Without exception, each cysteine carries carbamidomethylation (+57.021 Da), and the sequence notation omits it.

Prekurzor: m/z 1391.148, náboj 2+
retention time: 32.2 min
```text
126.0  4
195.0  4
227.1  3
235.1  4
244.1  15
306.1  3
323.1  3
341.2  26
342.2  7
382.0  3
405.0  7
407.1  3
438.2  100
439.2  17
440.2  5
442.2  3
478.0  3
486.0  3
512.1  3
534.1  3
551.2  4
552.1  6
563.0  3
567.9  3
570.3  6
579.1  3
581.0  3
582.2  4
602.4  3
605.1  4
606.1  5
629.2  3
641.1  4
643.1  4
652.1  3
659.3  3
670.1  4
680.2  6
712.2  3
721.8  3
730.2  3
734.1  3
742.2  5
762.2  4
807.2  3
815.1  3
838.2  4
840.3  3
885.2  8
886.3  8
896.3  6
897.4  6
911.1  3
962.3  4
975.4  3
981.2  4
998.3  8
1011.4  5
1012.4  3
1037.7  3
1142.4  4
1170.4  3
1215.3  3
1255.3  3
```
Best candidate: YAFSTAEDLIVDENAMDTDELPPPK (confidence 0.99)
PTMs: none
Formula: C122H185N27O45S
Backbone bonds with an ion: 14 of 24
Taxon: Drosophila melanogaster
Observed mass: 2780.281 Da
Fragment matches: 438.2: y4; 341.2: y3; 439.2: y4 isotope; 244.1: y2; 885.2: b8; 998.3: b9; 896.3: y8; 570.3: b5; 680.2: y6; 552.1: b5-H2O; 1011.4: y9; 742.2: a7; 1142.4: y10; 641.1: b6; 235.1: b2; 551.2: y5; 323.1: y3-H2O; 534.1: y5-NH3; 1012.4: y9 isotope; 382.0: b3

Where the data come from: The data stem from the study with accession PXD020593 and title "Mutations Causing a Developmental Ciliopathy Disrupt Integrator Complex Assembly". The study's record names Drosophila melanogaster and Homo sapiens. Proteolytic enzyme: trypsin. The mass spectrometer used for acquisition was Orbitrap Fusion. Fragment masses are of low resolution, good to about 0.5 m/z.